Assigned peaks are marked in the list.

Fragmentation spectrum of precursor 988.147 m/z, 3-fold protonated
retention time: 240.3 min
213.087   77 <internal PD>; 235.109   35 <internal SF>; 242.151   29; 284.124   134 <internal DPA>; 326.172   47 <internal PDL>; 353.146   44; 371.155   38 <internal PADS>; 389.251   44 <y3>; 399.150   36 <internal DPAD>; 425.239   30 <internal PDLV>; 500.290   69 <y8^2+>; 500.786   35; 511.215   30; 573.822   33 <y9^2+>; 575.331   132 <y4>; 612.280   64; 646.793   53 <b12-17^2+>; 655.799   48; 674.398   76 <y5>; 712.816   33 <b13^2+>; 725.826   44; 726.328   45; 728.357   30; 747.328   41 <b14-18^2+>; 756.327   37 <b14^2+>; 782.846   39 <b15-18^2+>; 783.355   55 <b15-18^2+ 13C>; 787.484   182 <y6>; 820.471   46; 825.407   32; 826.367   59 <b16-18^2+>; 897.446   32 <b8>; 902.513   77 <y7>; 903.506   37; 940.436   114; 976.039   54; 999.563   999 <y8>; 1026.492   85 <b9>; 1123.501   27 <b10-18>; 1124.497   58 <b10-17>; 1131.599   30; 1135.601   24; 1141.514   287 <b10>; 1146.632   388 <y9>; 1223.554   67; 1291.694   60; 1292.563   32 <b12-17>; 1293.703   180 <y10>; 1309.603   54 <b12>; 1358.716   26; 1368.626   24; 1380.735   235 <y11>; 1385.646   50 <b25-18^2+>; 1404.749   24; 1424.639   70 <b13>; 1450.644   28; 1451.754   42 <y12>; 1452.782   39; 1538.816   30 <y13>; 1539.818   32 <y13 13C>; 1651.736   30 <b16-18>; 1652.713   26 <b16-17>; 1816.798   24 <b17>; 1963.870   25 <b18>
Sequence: NSPDLDRVEDPADSASFFPDLVWTLR (99%)
PTMs: none
Monoisotopic mass: 2961.4145 Da
Share of listed intensity explained: 81%
Bond coverage: 15 of 25
Source protein: Guanylate-binding protein 5 (GBP5, Q96PP8)
Location: 156-181
Species: Homo sapiens
Order not fixed by the main ion series: N1-V8, P11-A12, T24-R26

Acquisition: Source species: Homo sapiens. Sample conditions: material: high-grade serous ovarian tumour tissue; clinical group: high-grade serous ovarian cancer. Cleavage enzyme: trypsin. How were the ions fragmented? By HCD.